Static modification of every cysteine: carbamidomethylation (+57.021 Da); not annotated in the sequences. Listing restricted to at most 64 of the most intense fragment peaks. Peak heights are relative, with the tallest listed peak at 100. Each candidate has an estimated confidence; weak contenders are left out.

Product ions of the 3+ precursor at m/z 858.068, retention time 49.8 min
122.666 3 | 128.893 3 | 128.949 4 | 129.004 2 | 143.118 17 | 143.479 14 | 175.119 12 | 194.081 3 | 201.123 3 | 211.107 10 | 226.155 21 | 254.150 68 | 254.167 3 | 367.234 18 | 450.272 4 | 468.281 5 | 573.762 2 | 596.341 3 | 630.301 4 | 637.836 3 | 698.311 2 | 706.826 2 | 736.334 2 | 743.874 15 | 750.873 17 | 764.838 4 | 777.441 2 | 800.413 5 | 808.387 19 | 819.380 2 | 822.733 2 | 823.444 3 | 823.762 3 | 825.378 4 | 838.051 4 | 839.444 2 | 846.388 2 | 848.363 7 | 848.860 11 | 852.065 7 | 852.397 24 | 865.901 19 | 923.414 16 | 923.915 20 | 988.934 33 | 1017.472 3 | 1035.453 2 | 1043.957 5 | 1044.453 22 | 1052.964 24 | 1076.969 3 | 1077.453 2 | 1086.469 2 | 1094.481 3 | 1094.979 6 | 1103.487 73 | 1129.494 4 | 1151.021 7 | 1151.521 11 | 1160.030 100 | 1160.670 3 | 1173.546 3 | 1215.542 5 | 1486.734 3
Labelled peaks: [(175.119, "y1"), (226.155, "a2"), (254.150, "b2"), (367.234, "b3"), (450.272, "b4-H2O"), (468.281, "b4"), (573.762, "y9²⁺"), (596.341, "b5"), (630.301, "y10²⁺"), (750.873, "y12²⁺"), (808.387, "y13²⁺"), (825.378, "b7-NH3"), (852.065, "precursor-H2O³⁺"), (852.397, "precursor-NH3³⁺"), (865.901, "y14²⁺"), (923.414, "y15²⁺"), (923.915, "y15²⁺ M+1"), (988.934, "y16²⁺"), (1017.472, "y8"), (1043.957, "y17-H2O²⁺"), (1044.453, "y17-NH3²⁺"), (1052.964, "y17²⁺"), (1094.481, "y18-H2O²⁺"), (1094.979, "y18-NH3²⁺"), (1103.487, "y18²⁺"), (1129.494, "y9-NH3"), (1151.021, "y19-H2O²⁺"), (1151.521, "y19-NH3²⁺"), (1160.030, "y19²⁺"), (1215.542, "y20-NH3²⁺")]
Plausible peptides:
- [+26.0157]-VQLTQMDDDQLLENEQEARDR [probable]
Modifications: an acetaldehyde adduct on the N-terminus; Share of listed intensity explained: 78%; From protein: Condensin complex subunit 1 (dpy-28, Q9U2M1); Protein's organism: Caenorhabditis elegans; Order not fixed by the main ion series: V1-Q2, Q10-L11, N14-D20

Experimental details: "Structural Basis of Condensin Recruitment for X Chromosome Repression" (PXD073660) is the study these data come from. Biological source: Caenorhabditis elegans. Cleavage enzyme: trypsin. Measurements were performed with Orbitrap Ascend as the instrument.